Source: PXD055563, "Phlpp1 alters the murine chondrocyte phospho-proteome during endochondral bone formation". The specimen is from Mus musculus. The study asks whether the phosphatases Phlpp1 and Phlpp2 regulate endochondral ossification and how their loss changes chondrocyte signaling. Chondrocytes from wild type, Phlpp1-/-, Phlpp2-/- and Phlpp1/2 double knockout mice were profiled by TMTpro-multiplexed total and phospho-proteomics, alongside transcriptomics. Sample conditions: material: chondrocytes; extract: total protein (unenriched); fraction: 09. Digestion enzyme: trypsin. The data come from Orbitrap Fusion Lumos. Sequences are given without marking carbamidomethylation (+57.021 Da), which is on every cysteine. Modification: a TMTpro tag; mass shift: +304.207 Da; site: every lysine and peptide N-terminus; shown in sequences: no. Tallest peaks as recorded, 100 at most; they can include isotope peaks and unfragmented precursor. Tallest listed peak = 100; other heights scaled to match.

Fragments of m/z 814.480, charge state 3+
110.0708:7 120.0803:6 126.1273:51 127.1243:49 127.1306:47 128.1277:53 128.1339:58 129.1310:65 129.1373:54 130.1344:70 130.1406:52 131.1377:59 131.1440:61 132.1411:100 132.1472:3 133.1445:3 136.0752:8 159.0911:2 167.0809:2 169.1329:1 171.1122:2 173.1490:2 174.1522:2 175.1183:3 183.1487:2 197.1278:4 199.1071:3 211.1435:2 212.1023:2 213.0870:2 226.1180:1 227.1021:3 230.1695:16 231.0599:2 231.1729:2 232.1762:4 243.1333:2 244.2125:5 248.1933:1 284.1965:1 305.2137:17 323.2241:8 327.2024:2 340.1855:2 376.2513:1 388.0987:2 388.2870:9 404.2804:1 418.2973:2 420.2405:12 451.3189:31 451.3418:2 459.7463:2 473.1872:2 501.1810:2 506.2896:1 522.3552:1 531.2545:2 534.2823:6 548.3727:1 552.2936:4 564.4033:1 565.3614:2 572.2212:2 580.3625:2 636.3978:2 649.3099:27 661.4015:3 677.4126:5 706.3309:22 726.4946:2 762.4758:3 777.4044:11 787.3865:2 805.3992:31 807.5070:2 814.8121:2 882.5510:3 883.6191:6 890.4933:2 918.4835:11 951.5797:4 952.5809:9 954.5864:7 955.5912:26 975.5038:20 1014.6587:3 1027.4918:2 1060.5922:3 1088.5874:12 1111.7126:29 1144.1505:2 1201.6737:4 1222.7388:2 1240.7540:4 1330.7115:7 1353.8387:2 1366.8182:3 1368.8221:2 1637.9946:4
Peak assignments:
451.3189  y1
883.6191  y2
1014.6587  y3
1111.7126  y4
1240.7540  y5
1353.8387  y6
762.4758  y8^2
420.2405  b1
534.2823  b2
649.3099  b3
706.3309  b4
805.3992  b5
918.4835  b6
975.5038  b7
1088.5874  b8
1201.6737  b9
1330.7115  b10
1222.7388  y5-18
787.3865  b5-18
506.2896  a2
777.4044  a5
890.4933  a6
1060.5922  a8
171.1122  int IG
199.1071  int EP-28
227.1021  int EP
243.1333  int LE
284.1965  int IGL
327.2024  int GVIG
340.1855  int LEP
661.4015  int PMK
305.2137  cleaved tag
126.1273  reporter ion
127.1243  reporter ion
127.1306  reporter ion
128.1277  reporter ion
128.1339  reporter ion
129.1310  reporter ion
129.1373  reporter ion
130.1344  reporter ion
130.1406  reporter ion
131.1377  reporter ion
131.1440  reporter ion
132.1411  reporter ion
132.1472  reporter ion
133.1445  reporter ion
Proposed peptides:
1. DNN[Deamidated]GVIGLLEPMKK (0.99)
Theoretical neutral mass: 2440.4181 Da
Bond coverage: 13 of 13
Source protein: Regulator of chromosome condensation (Rcc1, Q8VE37)
Protein positions: 148-161
Neutral mass: 2440.418 Da
Stretches of unproven order: none